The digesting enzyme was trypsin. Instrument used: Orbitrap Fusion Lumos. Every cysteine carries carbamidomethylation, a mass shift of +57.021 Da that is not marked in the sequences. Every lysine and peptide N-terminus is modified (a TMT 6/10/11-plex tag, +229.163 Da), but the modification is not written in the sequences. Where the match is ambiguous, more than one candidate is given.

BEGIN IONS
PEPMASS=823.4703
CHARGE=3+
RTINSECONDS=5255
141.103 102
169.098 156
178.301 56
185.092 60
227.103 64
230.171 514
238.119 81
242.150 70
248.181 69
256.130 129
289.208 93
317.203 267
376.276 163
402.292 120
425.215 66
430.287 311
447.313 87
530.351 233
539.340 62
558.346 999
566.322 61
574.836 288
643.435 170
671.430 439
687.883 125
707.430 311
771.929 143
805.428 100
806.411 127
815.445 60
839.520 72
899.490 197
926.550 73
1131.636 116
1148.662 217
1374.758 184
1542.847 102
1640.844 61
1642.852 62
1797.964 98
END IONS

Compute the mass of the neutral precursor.
2467.389 Da, i.e. (m/z − 1.00728) × 3.

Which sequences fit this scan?
SLQLPASPAPEPSTRPAYK
Est. probability: 99%

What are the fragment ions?
* 558.346 = b3
* 230.171 = tag ion
* 671.430 = b4
* 707.430 = y4
* 430.287 = b2
* 574.836 = y8 2+
* 317.203 = b1
* 530.351 = a3
* 1148.662 = y8
* 899.490 = y15 2+
* 1374.758 = y10
* 643.435 = a4
* 376.276 = y1
* 169.098 = int(PA)
* 771.929 = y12 2+
* 256.130 = int(PAS)
* 687.883 = y10 2+
* 402.292 = a2
* 1131.636 = y8-NH3
* 141.103 = int(PA-CO)
* 1542.847 = y12
* 1797.964 = y15
* 289.208 = a1
* 238.119 = int(PAS-H2O)
* 926.550 = b7
* 839.520 = b6
* 242.150 = int(LQ)
* 227.103 = int(PE)
* 539.340 = y2
* 566.322 = y8-NH3 2+
* 815.445 = y13 2+
* 185.092 = int(SP)